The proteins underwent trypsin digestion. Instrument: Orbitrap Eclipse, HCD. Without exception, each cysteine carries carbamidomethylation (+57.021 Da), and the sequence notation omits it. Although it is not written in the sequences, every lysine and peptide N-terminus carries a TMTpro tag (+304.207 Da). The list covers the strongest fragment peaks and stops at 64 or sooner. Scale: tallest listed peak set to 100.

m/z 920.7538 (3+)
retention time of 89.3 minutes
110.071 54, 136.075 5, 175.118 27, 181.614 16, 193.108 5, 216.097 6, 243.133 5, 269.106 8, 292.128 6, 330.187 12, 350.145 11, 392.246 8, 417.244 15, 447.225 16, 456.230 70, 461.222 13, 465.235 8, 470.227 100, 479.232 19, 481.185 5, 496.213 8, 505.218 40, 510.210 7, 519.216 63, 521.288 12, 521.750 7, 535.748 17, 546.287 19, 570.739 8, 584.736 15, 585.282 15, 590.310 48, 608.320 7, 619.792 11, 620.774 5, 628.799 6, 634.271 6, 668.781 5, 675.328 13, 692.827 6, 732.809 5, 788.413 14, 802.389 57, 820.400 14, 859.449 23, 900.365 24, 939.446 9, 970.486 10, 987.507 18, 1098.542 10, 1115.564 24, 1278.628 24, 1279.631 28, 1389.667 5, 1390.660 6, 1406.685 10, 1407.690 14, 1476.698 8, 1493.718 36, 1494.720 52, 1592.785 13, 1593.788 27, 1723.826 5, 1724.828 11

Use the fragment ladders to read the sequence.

The precursor ion (m/z 920.7538, charge 3+) has a neutral mass of 2759.240 Da.

y ions, from the C-terminus, starting at water plus a proton (19.018):
y1 175.118: +156.100 = R
y3 417.244: +242.126 = a gap, perhaps E + L/I
y4 546.287: +129.043 = E
y5 675.328: +129.041 = E
y6 788.413: +113.085 = L/I
y7 859.449: +71.036 = A
y8 987.507: +128.058 = Q
y9 1115.564: +128.057 = Q
y10 1278.628: +163.064 = Y
y11 1406.685: +128.057 = Q
y12 1493.718: +87.033 = S
y13 1592.785: +99.067 = V
y14 1723.826: +131.041 = M
Subtracting the last y ion from MH+: 1036.42 = a gap that this step does not resolve

Series: b; read from: N-terminus; start: a proton (1.007):
b1 392.246: +391.239 = S with the terminal +304.21
b2 521.288: +129.042 = E
b? 900.365: +379.077 = a gap that this step does not resolve

The complement of y 1723.826 lies 137.06 from b 900.365: H

Together the steps give SE[gap 379.077]HMVSQYQQALEE[gap 242.126]R, with each open stretch written as its mass. Read L as L or I.

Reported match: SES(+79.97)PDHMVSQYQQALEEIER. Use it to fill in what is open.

379.077 = S(+79.97)PD (calculated 379.078)
242.126 = IE (calculated 242.127)
Whole peptide: calculated 2759.243 Da, measured 2759.240.

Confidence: almost certain
Peaks accounted for:
immonium H	110.07
immonium Y	136.08
y1+	175.12
SQ internal	216.10
LE internal	243.13
HM internal	269.11
QY internal	292.13
PDH internal	350.15
b1+	392.25
y3+	417.24
b6-H3PO4++	470.23
PDHM internal	481.19
b6-H2O++	510.21
b6++	519.22
b2+	521.29
b7-H3PO4++	535.75
y4+	546.29
b7++	584.74
b8-H3PO4++	585.28
b3-H3PO4+	590.31
b9-H3PO4++	628.80
b8++	634.27
b9-H2O++	668.78
y5+	675.33
b10-H3PO4++	692.83
b10-H2O++	732.81
y6+	788.41
b5-H3PO4+	802.39
y7+	859.45
b5+	900.37
b6-H3PO4+	939.45
y8-NH3+	970.49
y8+	987.51
y9-NH3+	1098.54
y9+	1115.56
y10+	1278.63
y10+ isotope	1279.63
y11-NH3+	1389.67
y11-NH3+ isotope	1390.66
y11+	1406.69
y11+ isotope	1407.69
y12-NH3+	1476.70
y12+	1493.72
y12+ isotope	1494.72
y13+	1592.79
y14+	1723.83